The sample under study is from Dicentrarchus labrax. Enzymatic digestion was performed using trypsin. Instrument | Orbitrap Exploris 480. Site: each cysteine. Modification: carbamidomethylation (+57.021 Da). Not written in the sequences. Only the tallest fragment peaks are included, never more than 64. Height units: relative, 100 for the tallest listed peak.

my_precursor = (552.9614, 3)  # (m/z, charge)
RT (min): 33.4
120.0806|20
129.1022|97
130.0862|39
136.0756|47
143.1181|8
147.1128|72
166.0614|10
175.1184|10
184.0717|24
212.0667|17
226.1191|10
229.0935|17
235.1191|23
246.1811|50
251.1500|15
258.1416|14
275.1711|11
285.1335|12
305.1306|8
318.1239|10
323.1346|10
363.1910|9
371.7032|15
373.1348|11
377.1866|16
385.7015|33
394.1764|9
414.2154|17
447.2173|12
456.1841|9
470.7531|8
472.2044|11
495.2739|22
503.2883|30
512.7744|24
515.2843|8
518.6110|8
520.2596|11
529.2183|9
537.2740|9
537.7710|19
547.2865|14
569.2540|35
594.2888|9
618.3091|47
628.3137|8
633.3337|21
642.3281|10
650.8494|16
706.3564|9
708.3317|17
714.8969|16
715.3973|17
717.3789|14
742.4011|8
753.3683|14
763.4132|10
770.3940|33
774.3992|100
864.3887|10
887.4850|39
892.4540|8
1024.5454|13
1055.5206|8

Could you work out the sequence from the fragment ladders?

Precursor m/z 552.9614, charge 3+, neutral mass 1655.862 Da.

Stepping through the y ions from the C-terminus, beginning from water plus a proton (19.018):
y1 147.1128: +128.0950 = K
y2 246.1811: +99.0683 = V
y ion 503.2883: +257.1072 = a gap that could be A + W, or E + Q
y ion 618.3091: +115.0208 = D
y ion 717.3789: +99.0698 = V
y ion 774.3992: +57.0203 = G
y ion 887.4850: +113.0858 = L/I
y ion 1024.5454: +137.0604 = H
Last y ion to MH+: 632.32 = a gap, left open

Reading from the N-terminal end, the b series starts at a proton (1.007):
b2 229.0935: +228.0862 = a gap that could be M + P, or N + N
b ion 633.3337: +404.2402 = a gap, left open
b ion 770.3940: +137.0603 = H

Putting the steps together: [gap 228.0862][gap 404.2402]HLGVD[gap 257.1072]VK. This is not a full sequence. L = Leu or Ile.

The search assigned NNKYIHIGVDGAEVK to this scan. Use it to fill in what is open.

Gap 228.0862 -> NN (228.086)
Gap 404.2402 -> KYI (404.242)
Gap 257.1072 -> GAE (257.101)
Calculated mass 1655.863 Da; observed 1655.862 Da.

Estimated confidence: almost certain, 99%
Peak labels: y1-H2O (129.1022), y1-NH3 (130.0862), imm Y (136.0756), y1 (147.1128), b2-NH3 (212.0667), b2 (229.0935), y2 (246.1811), internal IH (251.1500), internal DGAE (373.1348), b6-NH3++ (377.1866), b6++ (385.7015), internal YIH (414.2154), b8++ (470.7531), y5 (503.2883), y10++ (512.7744), precursor-NH3+++ (547.2865), y6 (618.3091), b5 (633.3337), y12-NH3++ (642.3281), y12++ (650.8494), b13++ (706.3564), y13++ (714.8969), y13++ M+1 (715.3973), y7 (717.3789), a6 (742.4011), b6-NH3 (753.3683), y14-NH3++ (763.4132), b6 (770.3940), y8 (774.3992), y9 (887.4850), y10 (1024.5454)